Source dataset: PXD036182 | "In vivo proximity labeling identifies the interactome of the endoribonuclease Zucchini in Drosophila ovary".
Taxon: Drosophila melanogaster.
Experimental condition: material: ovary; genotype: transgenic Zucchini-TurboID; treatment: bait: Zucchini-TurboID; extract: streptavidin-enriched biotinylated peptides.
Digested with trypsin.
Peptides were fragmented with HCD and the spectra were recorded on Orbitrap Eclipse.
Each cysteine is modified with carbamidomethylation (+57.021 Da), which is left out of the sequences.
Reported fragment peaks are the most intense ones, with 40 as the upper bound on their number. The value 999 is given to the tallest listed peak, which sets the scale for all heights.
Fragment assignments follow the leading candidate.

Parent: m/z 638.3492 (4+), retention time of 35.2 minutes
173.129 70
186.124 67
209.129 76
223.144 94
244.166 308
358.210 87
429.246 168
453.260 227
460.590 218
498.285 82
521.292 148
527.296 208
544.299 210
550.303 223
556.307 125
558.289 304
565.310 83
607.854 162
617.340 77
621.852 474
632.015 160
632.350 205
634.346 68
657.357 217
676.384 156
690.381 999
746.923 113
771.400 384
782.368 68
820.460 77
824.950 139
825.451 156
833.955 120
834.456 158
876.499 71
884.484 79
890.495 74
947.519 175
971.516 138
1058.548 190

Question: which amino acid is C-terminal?
Residue: lysine (K).

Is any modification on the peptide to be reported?
No reportable modification.

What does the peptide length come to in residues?
23 residues.

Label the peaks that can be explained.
{"244.166": "y(2)", "358.210": "y(3)", "429.246": "y(4)", "558.289": "y(5)", "657.357": "y(6)", "771.400": "y(7)", "884.484": "y(8)", "971.516": "y(9)", "1058.548": "y(10)", "565.310": "b(10)++", "621.852": "b(11)++", "690.381": "b(12)++", "460.590": "b(12)+++", "746.923": "b(13)++", "498.285": "b(13)+++", "527.296": "b(14)+++", "833.955": "b(15)++", "556.307": "b(15)+++", "890.495": "b(16)++", "947.519": "b(17)++", "632.015": "b(17)+++", "824.950": "b(15)-H2O++", "632.350": "b(17)+++ isotope", "825.451": "b(15)-H2O++ isotope", "834.456": "b(15)++ isotope"}

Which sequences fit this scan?
* IAREAGVERFIHLSSLNVEANPK (confident)

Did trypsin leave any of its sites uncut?
The missed-cleavage count is 2, with no cut after R3 and R9.

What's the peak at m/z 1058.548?
Identity of m/z 1058.548: y(10) - the last 10 residues (SSLNVEANPK), charge 1+.

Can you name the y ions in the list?
y2, y3, y4, y5, y6, y7, y8, y9 and y10.

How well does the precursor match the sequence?
The error is -1.5 ppm relative to the theoretical m/z of 638.3501.